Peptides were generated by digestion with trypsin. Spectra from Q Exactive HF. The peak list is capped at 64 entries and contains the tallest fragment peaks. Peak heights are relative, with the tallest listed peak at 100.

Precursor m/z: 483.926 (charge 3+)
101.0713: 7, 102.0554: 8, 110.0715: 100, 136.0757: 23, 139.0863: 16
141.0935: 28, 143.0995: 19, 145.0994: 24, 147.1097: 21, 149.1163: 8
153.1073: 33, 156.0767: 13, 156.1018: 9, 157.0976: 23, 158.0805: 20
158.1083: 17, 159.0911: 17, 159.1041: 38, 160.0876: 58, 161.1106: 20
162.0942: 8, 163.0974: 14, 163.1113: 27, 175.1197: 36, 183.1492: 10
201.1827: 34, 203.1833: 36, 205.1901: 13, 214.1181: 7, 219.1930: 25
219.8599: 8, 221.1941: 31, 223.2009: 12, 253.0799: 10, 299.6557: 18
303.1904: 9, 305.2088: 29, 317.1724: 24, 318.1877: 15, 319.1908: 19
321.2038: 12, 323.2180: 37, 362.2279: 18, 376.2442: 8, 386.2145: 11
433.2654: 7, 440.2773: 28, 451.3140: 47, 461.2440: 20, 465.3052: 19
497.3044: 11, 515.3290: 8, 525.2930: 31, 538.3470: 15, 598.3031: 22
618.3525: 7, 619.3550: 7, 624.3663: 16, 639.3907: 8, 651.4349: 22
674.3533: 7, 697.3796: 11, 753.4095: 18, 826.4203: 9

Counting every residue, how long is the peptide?
The peptide is 10 residues long.

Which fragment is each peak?
- y1 +R, 175.1197
- y4 +NTA, 461.2440
- y5 +H, 598.3031
- y5++, 299.6557
- y6 +V, 697.3796
- y7 +E, 826.4203
- b1 +(+304.21)-G, 362.2279
- b2 +Y, 525.2930
- b3 +V, 624.3663
- b4 +E, 753.4095
- a2, 497.3044
- immonium E, 102.0554
- immonium H, 110.0715
- immonium Y, 136.0757

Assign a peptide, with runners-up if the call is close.
(+304.21)-GYVEVHNTAR (very high, 99%)

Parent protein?
Uncharacterized protein (C7M84_008705, A0A3R7PIC1), residues 80 to 89.